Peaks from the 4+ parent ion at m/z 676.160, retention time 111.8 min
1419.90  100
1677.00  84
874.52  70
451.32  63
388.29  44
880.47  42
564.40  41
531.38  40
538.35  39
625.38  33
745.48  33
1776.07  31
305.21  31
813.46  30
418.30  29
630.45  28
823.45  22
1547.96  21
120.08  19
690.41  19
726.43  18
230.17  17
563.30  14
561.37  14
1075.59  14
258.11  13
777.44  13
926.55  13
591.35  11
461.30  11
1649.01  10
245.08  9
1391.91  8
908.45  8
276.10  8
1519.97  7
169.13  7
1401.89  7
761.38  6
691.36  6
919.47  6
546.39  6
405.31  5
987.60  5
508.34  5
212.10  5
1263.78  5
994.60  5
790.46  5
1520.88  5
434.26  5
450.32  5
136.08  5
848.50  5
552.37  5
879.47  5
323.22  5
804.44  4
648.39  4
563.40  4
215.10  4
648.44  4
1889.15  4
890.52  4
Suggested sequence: (tmtpro)-IIVDELK(tmtpro)QEVISTSSK(tmtpro)
Confidence: confident
Elemental formula: C102[13C]21H212N22[15N]6O37
Cleavages seen: 15 of 15
Protein's organism: Mus musculus
Order not shown by the fragments: none
Annotated peaks:
y1: 451.32
y2: 538.35
y3: 625.38
y4: 726.43
y5: 813.46
y6: 926.55
b1: 418.30
b2: 531.38
b3: 630.45
b4: 745.48
b5: 874.52
b6: 987.60
b7: 1419.90
b8: 1547.96
b9: 1677.00
b10: 1776.07
b11: 1889.15
b7-H2O: 1401.89
a7: 1391.91
a8: 1519.97
a9: 1649.01
int(VD): 215.10
int(DE): 245.08
int(QE): 258.11
int(LK(tmtpro)): 546.39
int(K(tmtpro)Q): 561.37
int(K(tmtpro)QE): 690.41
int(DELK(tmtpro)): 790.46
intact tag: 305.21

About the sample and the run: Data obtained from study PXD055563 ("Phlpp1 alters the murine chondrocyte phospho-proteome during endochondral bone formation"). Organism: Mus musculus. Recorded for this sample: material: chondrocytes; extract: total protein (unenriched); fraction: 12. Proteolysis was carried out with trypsin. The mass spectrometer was Orbitrap Fusion Lumos.